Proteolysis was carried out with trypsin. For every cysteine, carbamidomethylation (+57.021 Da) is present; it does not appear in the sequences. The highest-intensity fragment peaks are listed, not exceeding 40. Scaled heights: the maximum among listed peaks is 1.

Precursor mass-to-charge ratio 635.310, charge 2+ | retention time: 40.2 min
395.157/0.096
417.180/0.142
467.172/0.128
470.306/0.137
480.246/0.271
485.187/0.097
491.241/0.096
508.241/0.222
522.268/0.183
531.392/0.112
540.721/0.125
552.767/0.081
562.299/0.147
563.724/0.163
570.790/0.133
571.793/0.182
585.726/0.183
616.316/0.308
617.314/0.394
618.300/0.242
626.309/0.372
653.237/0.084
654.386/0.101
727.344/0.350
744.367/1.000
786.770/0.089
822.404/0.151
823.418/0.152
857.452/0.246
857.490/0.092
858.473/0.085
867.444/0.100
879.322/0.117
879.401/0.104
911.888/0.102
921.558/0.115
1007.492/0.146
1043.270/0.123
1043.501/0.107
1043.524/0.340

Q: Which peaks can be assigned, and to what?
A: {"y4": 616.316, "y5 +Q": 744.367, "y6 +I": 857.452, "y8 +GE": 1043.524, "y8^2": 522.268, "y9^2 +P": 570.790, "y5-NH3": 727.344, "b4-H2O": 395.157, "b5-H2O": 508.241, "b7-H2O": 879.322, "precursor-H2O^2": 626.309}

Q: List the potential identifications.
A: EPGEIQY(ph)LIK
Estimated probability: 0.99

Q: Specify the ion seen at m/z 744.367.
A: Identity of m/z 744.367: y5 - the last 5 residues (QYLIK), charge 1+.